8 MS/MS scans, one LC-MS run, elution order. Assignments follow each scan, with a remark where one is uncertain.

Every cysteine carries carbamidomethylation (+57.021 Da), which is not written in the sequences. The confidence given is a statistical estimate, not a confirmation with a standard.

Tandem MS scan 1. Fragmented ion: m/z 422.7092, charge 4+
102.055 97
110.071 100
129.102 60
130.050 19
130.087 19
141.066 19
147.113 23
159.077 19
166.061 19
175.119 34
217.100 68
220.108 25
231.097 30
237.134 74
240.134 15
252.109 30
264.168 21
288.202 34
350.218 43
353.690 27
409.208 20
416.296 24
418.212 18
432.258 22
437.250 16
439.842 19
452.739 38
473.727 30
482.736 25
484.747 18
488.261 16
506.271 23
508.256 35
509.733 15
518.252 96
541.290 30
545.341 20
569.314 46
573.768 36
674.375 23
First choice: VHLSSEAEEHHREK
Probability correct: 0.99
Modifications: none; Calculated monoisotopic mass: 1686.8074 Da; Bond coverage: 10 of 13; Organism: Homo sapiens; Observed mass: 1686.808 Da; Order not shown by the fragments: V1-H2, S5-E6, R12-E13
Ions assigned: 110.071 [Imm-H] | 102.055 [Imm-E] | 518.252 [y8^2] | 237.134 [b2] | 129.102 [y1-18] | 569.314 [y4] | 350.218 [b3] | 573.768 [y9-18^2] | 473.727 [y7-18^2] | 353.690 [y5^2] | 482.736 [y7^2] | 506.271 [b5-18] | 147.113 [y1] | 432.258 [y3] | 409.208 [y6-18^2] | 130.087 [y1-17] | 418.212 [y6^2] | 437.250 [b4] | 509.733 [y8-17^2]

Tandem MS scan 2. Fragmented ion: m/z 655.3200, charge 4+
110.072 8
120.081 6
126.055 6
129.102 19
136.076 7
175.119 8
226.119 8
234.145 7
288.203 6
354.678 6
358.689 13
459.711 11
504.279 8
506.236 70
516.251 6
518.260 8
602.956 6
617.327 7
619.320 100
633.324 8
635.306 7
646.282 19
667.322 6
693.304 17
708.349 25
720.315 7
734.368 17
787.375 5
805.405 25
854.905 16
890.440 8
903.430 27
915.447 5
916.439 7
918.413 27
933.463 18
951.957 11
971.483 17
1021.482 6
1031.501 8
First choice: RSFDIPPPPMDEKHPYYNSISK
Probability correct: 0.90
Modifications: none; Calculated monoisotopic mass: 2617.2635 Da; Bond coverage: 7 of 21; Organism: Homo sapiens; Observed mass: 2617.251 Da; Order not shown by the fragments: R1-D4, P9-H14, P15-I20, S21-K22
Ions assigned: 619.320 [b5] | 506.236 [b4] | 903.430 [y15^2] | 129.102 [y1-18] | 971.483 [y8] | 854.905 [y14^2] | 358.689 [b6^2] | 951.957 [y16^2] | 110.072 [Imm-H] | 136.076 [Imm-Y] | 234.145 [y2] | 120.081 [Imm-F] | 667.322 [y17^3]

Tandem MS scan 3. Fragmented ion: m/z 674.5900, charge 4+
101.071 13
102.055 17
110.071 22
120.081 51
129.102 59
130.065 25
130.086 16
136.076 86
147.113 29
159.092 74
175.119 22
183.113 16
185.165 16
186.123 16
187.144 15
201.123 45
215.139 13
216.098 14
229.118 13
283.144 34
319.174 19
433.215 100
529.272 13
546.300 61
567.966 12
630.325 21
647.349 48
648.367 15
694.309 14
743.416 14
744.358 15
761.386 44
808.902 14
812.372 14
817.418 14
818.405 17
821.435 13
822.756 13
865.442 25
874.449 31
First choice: EVGKDVSDEKLRDYIWNTLNSGR with an M+1 precursor
Probability correct: 0.80
Could also be: EVGKDVSDEKLRDYIWN[Deamidated]TLNSGR, probability 0.10
Organism: Homo sapiens; Observed mass: 2694.331 Da (M+1 peak)
Ions assigned, assuming the first: 433.215 [y4] | 136.076 [Imm-Y] | 159.092 [Imm-W] | 546.300 [y5] | 647.349 [y6] | 201.123 [a2] | 761.386 [y7] | 874.449 [b15^2] | 865.442 [b15-18^2] | 175.119 [y1] | 630.325 [y6-17] | 319.174 [y3] | 102.055 [a1] | 186.123 [int GK] | 744.358 [y7-17] | 187.144 [int TL-28] | 216.098 [int NT] | 808.902 [b14-18^2] | 529.272 [y5-17] | 229.118 [b2] | 215.139 [int TL] | 822.756 [y21^3]

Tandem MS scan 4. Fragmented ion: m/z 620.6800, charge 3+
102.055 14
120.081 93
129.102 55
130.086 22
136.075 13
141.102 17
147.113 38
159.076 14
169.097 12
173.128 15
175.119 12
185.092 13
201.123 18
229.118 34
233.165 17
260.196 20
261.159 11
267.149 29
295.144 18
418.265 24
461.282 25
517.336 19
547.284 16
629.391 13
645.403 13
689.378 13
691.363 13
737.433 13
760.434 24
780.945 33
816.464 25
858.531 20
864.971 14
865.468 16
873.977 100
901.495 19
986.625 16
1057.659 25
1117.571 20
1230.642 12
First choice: IN[Deamidated]ASTDSLAKDLIVSALK
Probability correct: 0.99
Modifications: deamidation on N2; Calculated monoisotopic mass: 1859.0252 Da; Bond coverage: 12 of 17; Organism: Homo sapiens; Observed mass: 1859.018 Da; Order not shown by the fragments: T5-D6, S7-L8, D11-I13, S15-A16
Ions assigned: 873.977 [y17^2] | 129.102 [y1-18] | 147.113 [y1] | 229.118 [b2] | 780.945 [y15^2] | 1057.659 [y10] | 816.464 [y16^2] | 418.265 [y4] | 130.086 [y1-17] | 858.531 [y8] | 260.196 [y2] | 517.336 [y5] | 201.123 [a2] | 986.625 [y9] | 865.468 [y17-17^2] | 159.076 [int AS] | 864.971 [y17-18^2] | 629.391 [y12^2] | 737.433 [y14^2]

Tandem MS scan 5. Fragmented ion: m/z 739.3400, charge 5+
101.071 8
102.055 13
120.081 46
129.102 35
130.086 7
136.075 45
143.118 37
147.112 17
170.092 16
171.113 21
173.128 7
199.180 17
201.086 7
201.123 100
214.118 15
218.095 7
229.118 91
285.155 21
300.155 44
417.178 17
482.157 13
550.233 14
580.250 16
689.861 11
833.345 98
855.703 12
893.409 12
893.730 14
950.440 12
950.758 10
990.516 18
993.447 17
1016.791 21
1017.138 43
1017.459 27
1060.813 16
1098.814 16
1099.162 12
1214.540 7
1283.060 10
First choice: VEAVN[Deamidated]MAEGIIHDTETKMEEFKDQLPADECNK
Probability correct: 0.80
Could also be: VEAVNMAEGIIHDTETKMEEFKDQLPADECNK with an M+1 precursor, probability 0.05
Organism: Homo sapiens; Observed mass: 3691.664 Da
Ions assigned, assuming the first: 201.123 [a2] | 833.345 [y7] | 229.118 [b2] | 120.081 [Imm-F] | 300.155 [b3] | 143.118 [int AV-28] | 129.102 [y1-18] | 171.113 [int AV] | 1016.791 [y26^3] | 147.112 [y1] | 417.178 [y7^2] | 1098.814 [y28^3] | 550.233 [y4] | 102.055 [Imm-E] | 855.703 [y21^3] | 893.409 [y22^3] | 1283.060 [y21^2] | 101.071 [Imm-Q] | 201.086 [int EA] | 1214.540 [y20^2] | 130.086 [y1-17]

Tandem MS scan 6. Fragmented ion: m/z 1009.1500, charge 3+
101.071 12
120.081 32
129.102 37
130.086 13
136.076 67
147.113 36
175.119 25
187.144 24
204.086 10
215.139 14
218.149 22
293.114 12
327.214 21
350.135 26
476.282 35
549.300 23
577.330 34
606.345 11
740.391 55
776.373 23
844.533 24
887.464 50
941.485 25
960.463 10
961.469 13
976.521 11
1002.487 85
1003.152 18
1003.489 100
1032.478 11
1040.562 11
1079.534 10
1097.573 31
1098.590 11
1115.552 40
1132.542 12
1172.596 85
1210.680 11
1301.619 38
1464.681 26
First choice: TLSSSTQANLEIDSLYEGIDFYTSITR with an M+1 precursor
Probability correct: 0.80
Could also be: TLSSSTQAN[Deamidated]LEIDSLYEGIDFYTSITR, probability 0.10
Organism: Homo sapiens; Observed mass: 3024.428 Da (M+1 peak)
Ions assigned, assuming the first: 1003.489 [b10] | 1002.487 [y8] | 1172.596 [y10] | 136.076 [Imm-Y] | 740.391 [y6] | 887.464 [y7] | 1115.552 [y9] | 1301.619 [y11] | 476.282 [y4] | 577.330 [y5] | 120.081 [Imm-F] | 1097.573 [y9-18] | 1464.681 [y12] | 350.135 [int YEG] | 175.119 [y1] | 187.144 [a2] | 776.373 [b8] | 1003.152 [parent-17^3] | 215.139 [b2] | 293.114 [int YE] | 101.071 [Imm-Q] | 1132.542 [b11]

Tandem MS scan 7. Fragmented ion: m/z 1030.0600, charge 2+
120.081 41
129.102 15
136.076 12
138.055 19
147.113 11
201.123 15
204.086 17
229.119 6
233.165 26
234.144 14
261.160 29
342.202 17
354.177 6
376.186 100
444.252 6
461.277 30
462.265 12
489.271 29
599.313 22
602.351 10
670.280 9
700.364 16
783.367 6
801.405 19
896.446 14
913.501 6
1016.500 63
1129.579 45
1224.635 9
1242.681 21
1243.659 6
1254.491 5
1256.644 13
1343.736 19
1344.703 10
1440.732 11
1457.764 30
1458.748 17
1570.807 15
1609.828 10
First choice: FLDILNTLISQTTHDLSK
Probability correct: 0.99
Modifications: none; Calculated monoisotopic mass: 2058.0997 Da; Bond coverage: 14 of 17; Organism: Homo sapiens; Observed mass: 2058.105 Da; Order not shown by the fragments: F1-L2, S10-Q11, D15-L16
Ions assigned: 376.186 [b3] | 1016.500 [y9] | 1129.579 [y10] | 120.081 [Imm-F] | 1457.764 [y13] | 461.277 [a4] | 489.271 [b4] | 261.160 [b2] | 233.165 [a2] | 599.313 [y5] | 1242.681 [y11] | 1343.736 [y12] | 801.405 [y7] | 342.202 [int LDI] | 700.364 [y6] | 201.123 [int IS] | 129.102 [y1-18] | 234.144 [y2] | 462.265 [y4] | 1440.732 [y13-17] | 147.113 [y1] | 602.351 [b5] | 1224.635 [y11-18] | 913.501 [b16^2] | 229.119 [int LD] | 444.252 [y4-18]

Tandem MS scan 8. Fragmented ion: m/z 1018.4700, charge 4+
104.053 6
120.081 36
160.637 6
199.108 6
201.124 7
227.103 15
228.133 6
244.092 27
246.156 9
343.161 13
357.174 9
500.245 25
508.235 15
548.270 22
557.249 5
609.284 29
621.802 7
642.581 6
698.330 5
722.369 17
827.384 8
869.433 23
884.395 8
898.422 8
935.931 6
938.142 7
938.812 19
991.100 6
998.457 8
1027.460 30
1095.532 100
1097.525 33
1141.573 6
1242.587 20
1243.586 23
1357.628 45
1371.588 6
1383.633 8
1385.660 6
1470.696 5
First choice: SLGQNPTEAELQDMINEVDADGNGTIDFPEFLTMMAR with an M+1 precursor
Probability correct: 0.85
Modifications: none; Calculated monoisotopic mass: 4068.8391 Da; Bond coverage: 15 of 36; Observed mass: 4069.851 Da (M+1 peak); Order not shown by the fragments: S1-L2, G3-N5, P6-E8, L11-D13, M14-T25, P29-E30, A36-R37
Ions assigned: 1095.532 [y9] | 1357.628 [y11] | 120.081 [Imm-F] | 1027.460 [b10] | 609.284 [y5] | 244.092 [int QD] | 500.245 [b5] | 1243.586 [y10+i] | 869.433 [y7] | 548.270 [y9^2] | 1242.587 [y10] | 722.369 [y6] | 508.235 [y4] | 227.103 [int PE] | 343.161 [int NEV] | 357.174 [int LQD] | 246.156 [y2] | 1383.633 [b13] | 827.384 [b8] | 898.422 [b9] | 621.802 [y10^2] | 201.124 [b2] | 228.133 [int IN] | 104.053 [Imm-M] | 199.108 [int PT] | 1470.696 [y12]

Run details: The sample was taken from Homo sapiens. Recorded for this sample: material: ejaculated spermatozoa. The digest was prepared with trypsin. The fragmentation method was HCD.